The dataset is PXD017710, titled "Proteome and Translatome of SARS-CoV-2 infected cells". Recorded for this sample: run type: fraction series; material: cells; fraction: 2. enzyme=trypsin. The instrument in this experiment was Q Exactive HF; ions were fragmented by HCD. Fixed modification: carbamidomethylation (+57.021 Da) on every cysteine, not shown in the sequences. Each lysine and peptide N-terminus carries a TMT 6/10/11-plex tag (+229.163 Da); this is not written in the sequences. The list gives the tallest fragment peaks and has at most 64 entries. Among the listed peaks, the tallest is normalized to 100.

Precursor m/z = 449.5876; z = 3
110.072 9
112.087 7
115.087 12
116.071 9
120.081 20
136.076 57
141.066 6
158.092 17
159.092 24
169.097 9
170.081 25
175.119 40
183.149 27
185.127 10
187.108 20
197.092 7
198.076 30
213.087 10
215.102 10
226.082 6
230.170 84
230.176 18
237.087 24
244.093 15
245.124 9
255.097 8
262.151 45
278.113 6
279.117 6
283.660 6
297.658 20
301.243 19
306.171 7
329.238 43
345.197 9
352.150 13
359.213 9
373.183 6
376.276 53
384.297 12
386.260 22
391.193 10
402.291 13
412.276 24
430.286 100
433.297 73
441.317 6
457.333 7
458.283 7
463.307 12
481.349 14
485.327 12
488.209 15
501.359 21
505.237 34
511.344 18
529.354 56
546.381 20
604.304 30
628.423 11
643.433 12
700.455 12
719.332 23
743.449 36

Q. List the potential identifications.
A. VTVVDVNESR (prob. 0.99)

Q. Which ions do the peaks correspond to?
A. 112.087 is imm(R-NH3) | 158.092 is y1-NH3+ | 175.119 is y1+ | 187.108 is int(VD-CO) | 215.102 is int(VD) | 226.082 is int(NE-H2O) | 230.170 is whole tag | 244.093 is int(NE) | 245.124 is y2-NH3+ | 262.151 is y2+ | 301.243 is a1+ | 329.238 is b1+ | 373.183 is y3-H2O+ | 391.193 is y3+ | 402.291 is a2+ | 412.276 is b2-H2O+ | 430.286 is b2+ | 488.209 is y4-NH3+ | 501.359 is a3+ | 505.237 is y4+ | 511.344 is b3-H2O+ | 529.354 is b3+ | 604.304 is y5+ | 628.423 is b4+ | 719.332 is y6+ | 743.449 is b5+

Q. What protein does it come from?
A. UDP-glucose 6-dehydrogenase (UGDH, O60701), residues 32 to 41.